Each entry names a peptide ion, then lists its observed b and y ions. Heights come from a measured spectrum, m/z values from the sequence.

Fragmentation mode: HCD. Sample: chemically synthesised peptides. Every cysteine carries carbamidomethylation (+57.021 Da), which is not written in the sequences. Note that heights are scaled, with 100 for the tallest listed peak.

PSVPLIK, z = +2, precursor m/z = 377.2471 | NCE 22
147.113 32 y1
185.092 23 b2
260.197 10 y2
284.160 13 b3
373.281 2 y3
381.213 4 b4
470.334 55 y4
494.297 18 b5
569.402 32 y5
607.381 8 b6
656.434 100 y6

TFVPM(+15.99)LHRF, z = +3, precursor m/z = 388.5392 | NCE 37
166.086 100 y1
249.123 24 b2
322.187 32 y2
408.713 45 y6++
459.246 49 y3
572.330 69 y4
719.366 34 y5
816.419 13 y6

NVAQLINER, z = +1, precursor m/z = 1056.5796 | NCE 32
175.119 100 y1
214.119 66 b2
285.156 47 b3
304.162 15 y2
413.214 100 b4
418.204 20 y3
526.298 98 b5
531.289 18 y4
639.382 18 b6
644.373 19 y5
772.431 13 y6
843.468 11 y7
882.468 12 b8

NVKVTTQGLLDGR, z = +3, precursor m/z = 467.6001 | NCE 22
214.119 14 b2
230.629 8 y4++
232.140 20 y2
287.171 7 y5++
315.682 5 y6++
322.192 2 b6++
347.167 37 y3
379.711 7 y7++
414.732 18 b8++
460.251 100 y4
542.330 8 b5
573.336 17 y5
594.341 36 y11++
630.357 77 y6
643.377 11 b6
643.875 6 y12++
758.416 7 y7
771.436 6 b7
828.457 32 b8
941.541 8 b9

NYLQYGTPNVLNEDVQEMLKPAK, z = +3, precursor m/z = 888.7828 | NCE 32
147.113 16 y1
278.114 85 b2
315.203 100 y3
391.198 92 b3
443.298 22 y4
519.256 9 b4
807.432 7 y14++
864.453 8 y15++
912.980 73 y16++
944.523 23 y8
963.504 9 y17++
992.014 20 y18++
1043.592 15 y9
1073.546 19 y19++
1158.619 18 y10
1287.661 16 y11
1401.704 39 y12
1514.788 31 y13
1824.952 14 y16

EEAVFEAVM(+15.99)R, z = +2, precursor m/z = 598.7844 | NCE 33
175.119 13 y1
259.092 40 b2
322.154 7 y2
330.130 45 b3
384.689 7 y6++
421.223 12 y3
429.198 6 b4
492.260 37 y4
621.302 40 y5
768.371 100 y6
867.439 19 y7
938.476 18 y8

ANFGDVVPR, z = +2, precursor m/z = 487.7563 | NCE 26
175.119 3 y1
186.087 65 b2
272.172 34 y2
333.156 10 b3
371.240 32 y3
390.177 2 b4
395.216 16 y7++
452.238 2 y8++
470.309 42 y4
505.204 2 b5
585.336 40 y5
604.273 2 b6
642.357 100 y6
703.341 1 b7
789.425 81 y7
800.394 1 b8
903.468 1 y8

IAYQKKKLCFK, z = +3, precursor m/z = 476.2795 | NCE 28
147.113 5 y1
185.128 8 b2
294.181 2 y2
348.192 1 b3
348.199 1 y5++
454.212 3 y3
476.294 33 y7++
540.323 4 y8++
567.296 4 y4
604.345 1 b5
621.855 51 y9++
640.863 1 b10++
657.374 100 y10++
695.391 5 y5
823.486 5 y6
951.581 8 y7
1079.639 1 y8